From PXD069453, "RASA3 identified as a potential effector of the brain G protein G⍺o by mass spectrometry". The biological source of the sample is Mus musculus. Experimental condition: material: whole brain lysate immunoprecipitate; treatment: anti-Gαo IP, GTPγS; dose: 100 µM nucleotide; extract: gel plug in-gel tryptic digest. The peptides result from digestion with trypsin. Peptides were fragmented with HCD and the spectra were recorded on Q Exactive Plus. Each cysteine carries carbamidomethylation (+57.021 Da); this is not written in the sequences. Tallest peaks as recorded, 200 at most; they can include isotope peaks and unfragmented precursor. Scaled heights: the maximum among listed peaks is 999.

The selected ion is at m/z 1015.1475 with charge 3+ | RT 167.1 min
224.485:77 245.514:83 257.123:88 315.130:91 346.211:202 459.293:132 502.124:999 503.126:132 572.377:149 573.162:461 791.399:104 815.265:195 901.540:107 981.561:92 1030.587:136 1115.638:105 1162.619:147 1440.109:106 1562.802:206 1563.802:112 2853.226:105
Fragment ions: 502.12 is b4, 573.16 is b5, 1562.80 is y14, 346.21 is y3, 815.27 is b7, 572.38 is y5, 1030.59 is y9, 503.13 is b4 13C, 459.29 is y4, 1563.80 is y14 13C, 901.54 is y8, 315.13 is DAQ internal, 257.12 is QGA internal
Possible identities: {"CDQ[Ammonia-loss]DAQNPLSAGLQGACLMETVELLQAK": "outside chance, 30%"}
Measured neutral mass: 3042.421 Da